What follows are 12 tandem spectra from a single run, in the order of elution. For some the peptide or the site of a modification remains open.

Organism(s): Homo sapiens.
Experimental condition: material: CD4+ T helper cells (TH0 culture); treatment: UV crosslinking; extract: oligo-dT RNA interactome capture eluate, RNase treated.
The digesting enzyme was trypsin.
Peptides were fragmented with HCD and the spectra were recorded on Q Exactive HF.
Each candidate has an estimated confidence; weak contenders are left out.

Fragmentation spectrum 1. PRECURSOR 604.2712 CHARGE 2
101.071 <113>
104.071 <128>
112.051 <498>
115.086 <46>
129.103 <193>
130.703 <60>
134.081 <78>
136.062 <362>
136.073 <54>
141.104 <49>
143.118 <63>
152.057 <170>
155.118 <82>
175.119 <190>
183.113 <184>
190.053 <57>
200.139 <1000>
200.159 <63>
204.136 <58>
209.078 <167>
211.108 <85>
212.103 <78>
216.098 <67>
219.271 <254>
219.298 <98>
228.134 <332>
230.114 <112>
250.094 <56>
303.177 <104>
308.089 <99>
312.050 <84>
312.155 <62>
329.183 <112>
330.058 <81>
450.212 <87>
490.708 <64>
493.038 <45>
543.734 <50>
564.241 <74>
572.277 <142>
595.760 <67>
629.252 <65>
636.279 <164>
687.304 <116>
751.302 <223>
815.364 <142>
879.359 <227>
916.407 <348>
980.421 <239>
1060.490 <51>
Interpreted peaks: y1 = 175.12, y2 = 303.18, y3 = 450.21, y4 = 636.28, y5 = 751.30, y6 = 879.36, y7^2+ = 490.71, b2 = 228.13, b3 = 329.18, y4-CH4SO = 572.28, y5-CH4SO = 687.30, y6-CH4SO = 815.36, y7-CH4SO = 916.41, b2-NH3 = 211.11, b3-NH3 = 312.16, a2 = 200.14, prec-NH3^2+ = 595.76, int(TQ-H2O) = 212.10, int(TQ) = 230.11, imm. Q = 101.07
What it could be: {"NLTQDE[Carbamidomethyl]M[Oxidation]QR": 0.75}

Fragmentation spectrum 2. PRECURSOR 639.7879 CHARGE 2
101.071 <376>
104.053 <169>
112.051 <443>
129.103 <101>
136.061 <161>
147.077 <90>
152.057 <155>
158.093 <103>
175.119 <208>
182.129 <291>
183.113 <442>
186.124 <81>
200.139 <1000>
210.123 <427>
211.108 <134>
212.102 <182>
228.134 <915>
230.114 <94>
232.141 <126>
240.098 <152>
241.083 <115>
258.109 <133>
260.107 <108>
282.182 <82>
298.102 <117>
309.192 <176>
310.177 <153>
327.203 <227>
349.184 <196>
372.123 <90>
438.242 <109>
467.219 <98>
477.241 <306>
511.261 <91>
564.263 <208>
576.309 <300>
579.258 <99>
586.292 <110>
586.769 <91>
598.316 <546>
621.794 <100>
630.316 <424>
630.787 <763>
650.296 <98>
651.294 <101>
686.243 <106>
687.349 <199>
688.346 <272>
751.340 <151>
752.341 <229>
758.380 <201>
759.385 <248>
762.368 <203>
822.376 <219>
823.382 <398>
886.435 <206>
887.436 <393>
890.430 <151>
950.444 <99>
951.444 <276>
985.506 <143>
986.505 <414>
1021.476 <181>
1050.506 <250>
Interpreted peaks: y1 = 175.12, y3 = 349.18, y4 = 477.24, y5 = 576.31, y6 = 762.37, y7 = 890.43, y8 = 1021.48, b2 = 258.11, y1-NH3 = 158.09, b2-H2O = 240.10, b2-NH3 = 241.08, b3-NH3 = 372.12, b5-NH3 = 686.24, a1 = 101.07, a2 = 230.11, prec-H2O^2+ = 630.79, imm. M = 104.05
What it could be: {"QEMQE[Carbamidomethyl]VQSSR": 0.90}
Precursor mass error: -4.5 ppm | Backbone bonds with an ion: 7 of 9 | Species: Homo sapiens

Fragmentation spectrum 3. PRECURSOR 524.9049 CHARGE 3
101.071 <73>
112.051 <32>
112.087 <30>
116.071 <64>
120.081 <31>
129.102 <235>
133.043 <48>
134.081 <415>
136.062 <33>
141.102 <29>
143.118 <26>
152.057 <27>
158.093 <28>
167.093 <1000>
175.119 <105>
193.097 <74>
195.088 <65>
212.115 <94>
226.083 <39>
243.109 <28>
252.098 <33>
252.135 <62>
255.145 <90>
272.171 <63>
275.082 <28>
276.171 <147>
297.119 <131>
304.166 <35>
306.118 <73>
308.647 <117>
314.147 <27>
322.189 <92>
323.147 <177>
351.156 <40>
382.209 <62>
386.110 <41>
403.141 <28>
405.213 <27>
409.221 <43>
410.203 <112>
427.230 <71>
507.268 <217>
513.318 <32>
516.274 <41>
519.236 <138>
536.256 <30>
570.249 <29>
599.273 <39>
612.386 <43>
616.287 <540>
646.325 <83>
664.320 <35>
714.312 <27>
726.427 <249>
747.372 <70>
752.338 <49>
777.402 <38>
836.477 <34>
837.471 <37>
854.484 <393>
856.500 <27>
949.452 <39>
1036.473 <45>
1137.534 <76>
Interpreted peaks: y1 = 175.12, y4 = 519.24, y5 = 616.29, y5^2+ = 308.65, b2 = 314.15, b3 = 427.23, b2-NH3 = 297.12, b3-H2O = 409.22, b3-NH3 = 410.20, a1 = 158.09, int(C[Carbamidomethyl]NQ) = 403.14, imm. Q = 101.07, imm. R-NH3 = 112.09, imm. C(cam) = 133.04
What it could be: {"[Carbamidomethyl]-QQIC[Carbamidomethyl]NQQPPC[Carbamidomethyl]SR": 0.25}

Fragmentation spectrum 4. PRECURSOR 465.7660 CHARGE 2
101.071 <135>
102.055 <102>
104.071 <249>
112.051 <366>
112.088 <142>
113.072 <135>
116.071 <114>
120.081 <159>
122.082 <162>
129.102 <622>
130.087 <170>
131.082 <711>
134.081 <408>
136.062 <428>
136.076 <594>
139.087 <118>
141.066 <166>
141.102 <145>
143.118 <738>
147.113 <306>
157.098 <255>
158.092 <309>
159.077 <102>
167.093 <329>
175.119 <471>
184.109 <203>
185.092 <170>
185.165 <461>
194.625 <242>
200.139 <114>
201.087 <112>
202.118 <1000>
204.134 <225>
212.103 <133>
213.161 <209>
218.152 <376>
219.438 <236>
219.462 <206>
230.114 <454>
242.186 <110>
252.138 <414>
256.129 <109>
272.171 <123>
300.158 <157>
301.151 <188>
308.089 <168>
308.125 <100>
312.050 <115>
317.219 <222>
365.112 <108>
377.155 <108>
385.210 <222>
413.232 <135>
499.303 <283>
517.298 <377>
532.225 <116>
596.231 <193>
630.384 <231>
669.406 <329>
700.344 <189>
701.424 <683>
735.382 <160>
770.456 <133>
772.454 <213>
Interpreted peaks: y1 = 147.11, y2 = 218.15, y3 = 317.22, y5 = 517.30, y6 = 630.38, y7 = 701.42, y8 = 772.45, b1 = 159.08, b2 = 230.11, b3 = 301.15, y1-H2O = 129.10, y1-NH3 = 130.09, y2-H2O = 200.14, b2-H2O = 212.10, a1 = 131.08, a2 = 202.12, int(AEV) = 300.16, int(AIAE) = 385.21, imm. E = 102.06
What it could be: {"[Carbamidomethyl]-TAAIAEVAK": 0.85}
Precursor mass error: -0.8 ppm | Backbone bonds with an ion: 7 of 8 | Species: Homo sapiens

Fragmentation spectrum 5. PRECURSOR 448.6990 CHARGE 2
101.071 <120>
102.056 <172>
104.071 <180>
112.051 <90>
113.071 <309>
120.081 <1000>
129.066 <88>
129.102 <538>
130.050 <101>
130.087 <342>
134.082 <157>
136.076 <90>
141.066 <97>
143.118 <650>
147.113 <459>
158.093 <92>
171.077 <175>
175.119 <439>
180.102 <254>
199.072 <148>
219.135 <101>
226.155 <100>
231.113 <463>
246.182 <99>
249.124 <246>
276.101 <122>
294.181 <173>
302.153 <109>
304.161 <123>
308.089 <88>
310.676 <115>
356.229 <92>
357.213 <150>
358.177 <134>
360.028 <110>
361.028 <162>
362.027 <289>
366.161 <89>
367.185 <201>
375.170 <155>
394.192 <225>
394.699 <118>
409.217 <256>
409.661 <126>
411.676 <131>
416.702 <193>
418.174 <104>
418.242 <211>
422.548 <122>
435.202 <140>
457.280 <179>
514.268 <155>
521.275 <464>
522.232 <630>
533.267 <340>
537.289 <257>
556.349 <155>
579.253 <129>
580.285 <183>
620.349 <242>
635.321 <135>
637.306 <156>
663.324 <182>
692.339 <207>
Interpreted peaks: y1 = 175.12, y2 = 304.16, y3 = 435.20, y4 = 522.23, y5 = 635.32, y6 = 692.34, b3 = 375.17, y1-NH3 = 158.09, y3-NH3 = 418.17, prec-CH4SO^2+ = 416.70, imm. E = 102.06
What it could be: {"[Carbamidomethyl]-M[Oxidation]GLSMER": 0.40}

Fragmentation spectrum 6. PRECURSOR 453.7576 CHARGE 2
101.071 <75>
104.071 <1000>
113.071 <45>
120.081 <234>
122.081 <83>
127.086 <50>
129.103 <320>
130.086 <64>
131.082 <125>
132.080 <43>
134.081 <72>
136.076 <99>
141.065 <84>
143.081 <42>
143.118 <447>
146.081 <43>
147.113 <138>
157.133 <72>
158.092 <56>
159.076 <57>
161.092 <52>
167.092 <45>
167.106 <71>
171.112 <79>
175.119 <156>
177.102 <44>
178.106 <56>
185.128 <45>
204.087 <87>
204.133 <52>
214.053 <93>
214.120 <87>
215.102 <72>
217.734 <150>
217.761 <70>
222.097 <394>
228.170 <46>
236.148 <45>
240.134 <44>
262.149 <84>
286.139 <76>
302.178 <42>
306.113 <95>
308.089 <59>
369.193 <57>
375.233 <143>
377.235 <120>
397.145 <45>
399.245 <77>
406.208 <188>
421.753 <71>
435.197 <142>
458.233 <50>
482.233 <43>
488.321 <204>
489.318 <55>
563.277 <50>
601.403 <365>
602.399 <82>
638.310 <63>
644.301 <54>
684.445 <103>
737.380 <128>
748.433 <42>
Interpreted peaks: y1 = 175.12, y2 = 262.15, y3 = 375.23, y4 = 488.32, y5 = 601.40, y6 = 748.43, b1 = 159.08, b2 = 306.11, y1-NH3 = 158.09, y4-NH3^2+ = 236.15, a1 = 131.08
What it could be: {"[Carbamidomethyl]-TM[Oxidation]LLLSR": 0.85}
Precursor mass error: +0.2 ppm | Backbone bonds with an ion: 6 of 6 | Species: Homo sapiens

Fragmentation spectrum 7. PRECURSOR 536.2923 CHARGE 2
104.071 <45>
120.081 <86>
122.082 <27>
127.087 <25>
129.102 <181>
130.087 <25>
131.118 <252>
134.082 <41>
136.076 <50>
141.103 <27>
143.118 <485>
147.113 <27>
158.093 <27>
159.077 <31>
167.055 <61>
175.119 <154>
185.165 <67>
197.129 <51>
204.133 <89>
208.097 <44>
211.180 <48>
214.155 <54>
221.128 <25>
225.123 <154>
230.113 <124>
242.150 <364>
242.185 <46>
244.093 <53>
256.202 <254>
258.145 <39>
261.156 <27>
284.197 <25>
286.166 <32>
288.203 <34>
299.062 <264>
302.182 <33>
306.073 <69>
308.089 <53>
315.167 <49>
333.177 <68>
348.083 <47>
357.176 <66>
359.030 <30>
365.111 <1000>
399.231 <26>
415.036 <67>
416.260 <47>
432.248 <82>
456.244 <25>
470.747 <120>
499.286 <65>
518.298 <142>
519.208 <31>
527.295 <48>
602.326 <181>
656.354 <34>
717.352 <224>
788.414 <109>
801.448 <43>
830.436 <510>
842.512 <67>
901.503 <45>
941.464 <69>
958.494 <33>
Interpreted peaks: y1 = 175.12, y2 = 288.20, y3 = 416.26, y4 = 602.33, y5 = 717.35, y6 = 830.44, y7 = 958.49, b2 = 242.15, y1-NH3 = 158.09, y3-NH3 = 399.23, y7-NH3 = 941.46, y7-H2O^2+ = 470.75, b2-NH3 = 225.12, a2 = 214.16, int(QID) = 357.18
What it could be: {"LQIDE[Carbamidomethyl]QLR": 0.70}

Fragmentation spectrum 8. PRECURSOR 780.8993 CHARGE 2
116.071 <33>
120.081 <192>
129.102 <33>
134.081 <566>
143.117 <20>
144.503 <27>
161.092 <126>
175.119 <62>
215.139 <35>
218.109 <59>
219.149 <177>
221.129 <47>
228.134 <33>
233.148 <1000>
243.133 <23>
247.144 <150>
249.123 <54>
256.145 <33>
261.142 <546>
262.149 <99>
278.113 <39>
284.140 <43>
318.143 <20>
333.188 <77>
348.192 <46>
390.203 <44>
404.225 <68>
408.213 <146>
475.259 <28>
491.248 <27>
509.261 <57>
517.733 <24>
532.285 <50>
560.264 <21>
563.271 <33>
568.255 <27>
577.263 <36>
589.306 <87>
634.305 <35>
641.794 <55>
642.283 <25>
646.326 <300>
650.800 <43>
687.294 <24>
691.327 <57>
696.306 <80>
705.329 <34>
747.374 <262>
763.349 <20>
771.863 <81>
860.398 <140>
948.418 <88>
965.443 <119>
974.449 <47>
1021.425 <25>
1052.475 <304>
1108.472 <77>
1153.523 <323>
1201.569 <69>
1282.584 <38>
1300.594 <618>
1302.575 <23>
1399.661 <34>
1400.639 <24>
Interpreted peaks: y4 = 563.27, y5 = 634.31, y6 = 763.35, y7 = 860.40, y8 = 974.45, y11 = 1201.57, y1-H2O = 129.10, imm. F = 120.08
What it could be: {"IFVGGLNPEATE[Carbamidomethyl]EK": 0.20, "IFVGGLNPEATEE[Carbamidomethyl]K": 0.20}
Same sequence; the site is what is uncertain.

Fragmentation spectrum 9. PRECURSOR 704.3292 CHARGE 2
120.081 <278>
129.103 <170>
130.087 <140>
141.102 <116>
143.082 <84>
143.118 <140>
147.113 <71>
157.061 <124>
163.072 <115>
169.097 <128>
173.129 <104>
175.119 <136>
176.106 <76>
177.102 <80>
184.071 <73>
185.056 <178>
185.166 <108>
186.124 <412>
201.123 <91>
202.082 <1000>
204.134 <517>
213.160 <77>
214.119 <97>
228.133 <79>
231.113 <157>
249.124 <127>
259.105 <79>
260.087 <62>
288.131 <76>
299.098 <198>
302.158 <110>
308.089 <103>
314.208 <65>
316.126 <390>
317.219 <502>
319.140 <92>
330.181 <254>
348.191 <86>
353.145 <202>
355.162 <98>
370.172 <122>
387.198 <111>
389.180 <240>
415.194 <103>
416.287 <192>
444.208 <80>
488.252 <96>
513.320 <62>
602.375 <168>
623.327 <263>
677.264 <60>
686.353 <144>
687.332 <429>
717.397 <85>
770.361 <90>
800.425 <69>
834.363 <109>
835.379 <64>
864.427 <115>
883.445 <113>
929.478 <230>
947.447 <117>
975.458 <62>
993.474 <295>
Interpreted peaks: -
What it could be: unidentified

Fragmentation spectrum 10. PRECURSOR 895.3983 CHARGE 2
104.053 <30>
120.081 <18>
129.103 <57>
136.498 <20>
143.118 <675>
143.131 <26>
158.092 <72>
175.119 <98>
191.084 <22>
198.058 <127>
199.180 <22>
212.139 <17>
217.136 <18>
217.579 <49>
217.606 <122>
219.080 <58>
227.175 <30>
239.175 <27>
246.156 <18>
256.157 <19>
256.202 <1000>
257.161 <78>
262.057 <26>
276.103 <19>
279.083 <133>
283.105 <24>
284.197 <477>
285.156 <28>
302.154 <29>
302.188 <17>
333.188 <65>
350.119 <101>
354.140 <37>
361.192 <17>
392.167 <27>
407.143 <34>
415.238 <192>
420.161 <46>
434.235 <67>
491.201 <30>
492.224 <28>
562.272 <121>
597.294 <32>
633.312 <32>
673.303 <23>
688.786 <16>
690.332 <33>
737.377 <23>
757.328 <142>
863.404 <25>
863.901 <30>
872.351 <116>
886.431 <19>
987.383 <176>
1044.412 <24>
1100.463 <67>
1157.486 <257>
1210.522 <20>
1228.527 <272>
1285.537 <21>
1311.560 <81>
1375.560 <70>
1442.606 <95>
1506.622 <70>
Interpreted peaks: y1 = 175.12, y2 = 246.16, y3 = 333.19, y4 = 434.24, y5 = 597.29, y6 = 757.33, y7 = 872.35, y8 = 987.38, y9 = 1100.46, y10 = 1157.49, y11 = 1228.53, y12 = 1375.56, b2 = 284.20, b3 = 415.24, b4 = 562.27, b5 = 633.31, b6 = 690.33, y1-NH3 = 158.09, y11-H2O = 1210.52, y12-CH4SO = 1311.56, y13-CH4SO = 1442.61, a1 = 143.12, a2 = 256.20, prec-CH4SO^2+ = 863.40, int(M[Oxidation]A-CO) = 191.08, int(M[Oxidation]A) = 219.08, int(M[Oxidation]AG) = 276.10, int(MM[Oxidation]) = 279.08, int(MM[Oxidation]A) = 350.12, int(LMM[Oxidation]) = 392.17, int(MM[Oxidation]AG) = 407.14, imm. M = 104.05, prec-CH4SO^2+ 13C = 863.90
What it could be: {"[Carbamidomethyl]-LLMM[Oxidation]AGIDDC[Carbamidomethyl]YTSAR": 0.70}

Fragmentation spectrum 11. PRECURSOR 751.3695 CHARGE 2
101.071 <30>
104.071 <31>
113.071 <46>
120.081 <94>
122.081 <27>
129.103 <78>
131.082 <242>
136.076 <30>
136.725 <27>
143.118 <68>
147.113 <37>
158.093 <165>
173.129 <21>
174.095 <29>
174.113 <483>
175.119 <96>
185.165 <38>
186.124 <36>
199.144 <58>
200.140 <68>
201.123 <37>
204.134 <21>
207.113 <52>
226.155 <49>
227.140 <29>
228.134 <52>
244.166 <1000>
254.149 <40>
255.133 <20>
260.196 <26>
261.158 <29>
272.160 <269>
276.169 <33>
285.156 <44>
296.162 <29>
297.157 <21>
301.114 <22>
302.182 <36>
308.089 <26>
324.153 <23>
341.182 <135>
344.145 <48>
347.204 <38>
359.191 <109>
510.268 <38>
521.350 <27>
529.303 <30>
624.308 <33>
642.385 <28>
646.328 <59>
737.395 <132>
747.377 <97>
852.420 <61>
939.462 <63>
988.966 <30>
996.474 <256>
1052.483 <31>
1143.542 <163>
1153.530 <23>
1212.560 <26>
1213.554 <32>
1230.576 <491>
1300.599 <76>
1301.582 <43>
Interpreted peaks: y1 = 175.12, y2 = 276.17, y3 = 347.20, y4 = 510.27, y5 = 624.31, y6 = 737.40, y7 = 852.42, y8 = 939.46, y9 = 996.47, y10 = 1143.54, y11 = 1230.58, b2 = 272.16, b3 = 359.19, y1-NH3 = 158.09, y11-H2O = 1212.56, y11-NH3 = 1213.55, b2-H2O = 254.15, b3-H2O = 341.18, a1 = 131.08, a2 = 244.17, int(LS-CO) = 173.13, int(LN-CO) = 200.14, int(LS) = 201.12, int(LN) = 228.13, imm. F = 120.08, imm. Y = 136.08
What it could be: {"[Carbamidomethyl]-TLSFGSDLNYATR": 0.40}

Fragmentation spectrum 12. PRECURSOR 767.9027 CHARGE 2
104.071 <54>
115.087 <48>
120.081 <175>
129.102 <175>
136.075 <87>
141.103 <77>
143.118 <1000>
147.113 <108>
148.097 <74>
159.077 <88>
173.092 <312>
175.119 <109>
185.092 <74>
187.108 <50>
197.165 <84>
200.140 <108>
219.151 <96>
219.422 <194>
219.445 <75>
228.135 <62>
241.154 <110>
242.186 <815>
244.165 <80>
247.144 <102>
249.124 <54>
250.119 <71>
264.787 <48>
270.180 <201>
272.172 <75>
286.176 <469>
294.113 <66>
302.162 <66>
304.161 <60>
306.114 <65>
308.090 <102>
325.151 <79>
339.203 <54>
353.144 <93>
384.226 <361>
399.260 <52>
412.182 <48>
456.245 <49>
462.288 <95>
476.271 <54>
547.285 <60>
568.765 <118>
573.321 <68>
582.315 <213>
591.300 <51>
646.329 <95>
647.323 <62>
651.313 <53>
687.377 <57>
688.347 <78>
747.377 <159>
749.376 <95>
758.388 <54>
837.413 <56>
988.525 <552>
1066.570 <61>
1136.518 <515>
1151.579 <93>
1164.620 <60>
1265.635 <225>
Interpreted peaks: y1 = 175.12, y2 = 272.17, y6 = 687.38, y9 = 988.53, y10 = 1151.58, y11 = 1265.64, b2 = 270.18, b3 = 384.23, b4 = 547.29, a1 = 143.12, a2 = 242.19, int(NI-CO) = 200.14, int(NI) = 228.14, imm. F = 120.08, imm. Y = 136.08
What it could be: {"[Carbamidomethyl]-LVNYPGFNISTPR": 0.65}